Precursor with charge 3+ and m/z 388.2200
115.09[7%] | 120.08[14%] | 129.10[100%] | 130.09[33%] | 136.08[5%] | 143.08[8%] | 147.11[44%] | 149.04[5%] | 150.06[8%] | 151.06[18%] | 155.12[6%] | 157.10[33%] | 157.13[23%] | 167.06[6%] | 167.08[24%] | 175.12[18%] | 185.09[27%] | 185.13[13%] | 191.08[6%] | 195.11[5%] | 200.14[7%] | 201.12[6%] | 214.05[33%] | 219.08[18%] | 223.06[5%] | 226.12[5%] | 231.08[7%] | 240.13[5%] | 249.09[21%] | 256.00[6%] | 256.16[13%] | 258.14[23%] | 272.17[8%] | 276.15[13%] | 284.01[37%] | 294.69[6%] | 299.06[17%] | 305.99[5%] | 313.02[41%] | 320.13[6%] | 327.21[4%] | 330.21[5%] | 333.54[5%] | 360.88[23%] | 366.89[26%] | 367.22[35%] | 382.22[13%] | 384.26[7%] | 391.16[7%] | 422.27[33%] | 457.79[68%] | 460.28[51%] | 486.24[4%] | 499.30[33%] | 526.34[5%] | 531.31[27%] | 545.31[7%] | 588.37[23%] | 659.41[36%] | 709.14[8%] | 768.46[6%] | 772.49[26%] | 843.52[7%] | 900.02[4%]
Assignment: TM(ox)AALAKAIEK (very strong)
Mass error: -3.9 ppm
Explained intensity: 61%
Protein: cAMP-dependent protein kinase type I-alpha regulatory subunit (PRKAR1A, P10644)
Taxon: Homo sapiens
Assigned peaks:
115.09[7%] "unassigned" | 120.08[14%] "unassigned" | 129.10[100%] "y1-H2O" | 130.09[33%] "y1-NH3" | 136.08[5%] "unassigned" | 143.08[8%] "unassigned" | 147.11[44%] "y1" | 149.04[5%] "unassigned" | 150.06[8%] "unassigned" | 151.06[18%] "unassigned" | 155.12[6%] "unassigned" | 157.10[33%] "unassigned" | 157.13[23%] "unassigned" | 167.06[6%] "unassigned" | 167.08[24%] "unassigned" | 175.12[18%] "unassigned" | 185.09[27%] "b2-CH4SO" | 185.13[13%] "unassigned" | 191.08[6%] "unassigned" | 195.11[5%] "unassigned" | 200.14[7%] "unassigned" | 201.12[6%] "unassigned" | 214.05[33%] "unassigned" | 219.08[18%] "unassigned" | 223.06[5%] "unassigned" | 226.12[5%] "unassigned" | 231.08[7%] "b2-H2O" | 240.13[5%] "unassigned" | 249.09[21%] "b2" | 256.00[6%] "unassigned" | 256.16[13%] "internal AAL" | 258.14[23%] "y2-H2O" | 272.17[8%] "unassigned" | 276.15[13%] "y2" | 284.01[37%] "unassigned" | 294.69[6%] "y5 2+" | 299.06[17%] "unassigned" | 305.99[5%] "unassigned" | 313.02[41%] "unassigned" | 320.13[6%] "b3" | 327.21[4%] "unassigned" | 330.21[5%] "y6 2+" | 333.54[5%] "unassigned" | 360.88[23%] "unassigned" | 366.89[26%] "precursor-CH4SO 3+" | 367.22[35%] "precursor-CH4SO 3+ iso1" | 382.22[13%] "precursor-H2O 3+" | 384.26[7%] "internal ALAK" | 391.16[7%] "b4" | 422.27[33%] "y8 2+" | 457.79[68%] "y9 2+" | 460.28[51%] "y4" | 486.24[4%] "b5-H2O" | 499.30[33%] "y10-CH4SO 2+" | 526.34[5%] "unassigned" | 531.31[27%] "y10 2+" | 545.31[7%] "unassigned" | 588.37[23%] "y5" | 659.41[36%] "y6" | 709.14[8%] "unassigned" | 768.46[6%] "unassigned" | 772.49[26%] "y7" | 843.52[7%] "y8" | 900.02[4%] "unassigned"

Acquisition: The analysed material came from Homo sapiens. The peptides result from digestion with trypsin. The experiment used HCD for fragmentation.